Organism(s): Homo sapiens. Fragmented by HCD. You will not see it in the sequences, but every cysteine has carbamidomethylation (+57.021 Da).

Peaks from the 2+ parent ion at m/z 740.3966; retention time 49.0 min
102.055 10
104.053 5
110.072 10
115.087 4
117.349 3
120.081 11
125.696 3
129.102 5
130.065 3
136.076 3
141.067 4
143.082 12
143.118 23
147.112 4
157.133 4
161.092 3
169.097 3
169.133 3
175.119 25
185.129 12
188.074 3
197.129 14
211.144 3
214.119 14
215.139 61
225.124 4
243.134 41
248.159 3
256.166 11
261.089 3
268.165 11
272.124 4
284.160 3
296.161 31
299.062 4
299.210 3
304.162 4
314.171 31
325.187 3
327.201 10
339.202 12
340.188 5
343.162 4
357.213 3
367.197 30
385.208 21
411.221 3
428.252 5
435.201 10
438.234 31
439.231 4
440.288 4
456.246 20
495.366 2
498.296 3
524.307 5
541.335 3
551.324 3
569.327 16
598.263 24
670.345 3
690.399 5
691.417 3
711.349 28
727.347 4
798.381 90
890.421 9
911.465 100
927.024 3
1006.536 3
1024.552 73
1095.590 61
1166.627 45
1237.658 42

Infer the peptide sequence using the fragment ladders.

The precursor ion (m/z 740.3966, charge 2+) has a neutral mass of 1478.779 Da.

y series, C-terminal residue first, counted from water plus a proton (19.018):
y1 175.119: +156.101 = R
y2 304.162: +129.043 = E
y3 435.201: +131.039 = M
y4 598.263: +163.062 = Y
y5 711.349: +113.086 = L/I
y6 798.381: +87.032 = S
y7 911.465: +113.084 = L/I
y8 1024.552: +113.087 = L/I
y9 1095.590: +71.038 = A
y10 1166.627: +71.037 = A
y11 1237.658: +71.031 = A
Remainder from the last y ion to MH+: 242.13 = possibly E + L/I, or K + N

b series read N-terminus first; origin at a proton (1.007):
b2 243.134: +242.127 = possibly E + L/I, or K + N
b3 314.171: +71.037 = A
b4 385.208: +71.037 = A
b5 456.246: +71.038 = A
b6 569.327: +113.081 = L/I

Sequence with mass gaps: (242.127 Da)AAALLSLYMER. Leu and Ile weigh the same, so both are written L.

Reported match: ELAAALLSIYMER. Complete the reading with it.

242.127 = EL (calculated 242.127)
Total: 1478.780 Da calculated, 1478.779 Da from the precursor.

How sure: almost certain
Explained peaks:
- 102.055: a1
- 104.053: imm. M
- 115.087: internal AA-CO
- 136.076: imm. Y
- 143.082: internal AA
- 157.133: internal LA-CO
- 175.119: y1
- 185.129: internal LA
- 214.119: internal AAA
- 215.139: a2
- 225.124: b2-H2O
- 243.134: b2
- 256.166: internal LAA
- 261.089: internal ME
- 296.161: b3-H2O
- 304.162: y2
- 314.171: b3
- 327.201: internal LAAA
- 357.213: a4
- 367.197: b4-H2O
- 385.208: b4
- 428.252: a5
- 435.201: y3
- 438.234: b5-H2O
- 456.246: b5
- 541.335: a6
- 569.327: b6
- 598.263: y4
- 711.349: y5
- 798.381: y6
- 911.465: y7
- 1006.536: y8-H2O
- 1024.552: y8
- 1095.590: y9
- 1166.627: y10
- 1237.658: y11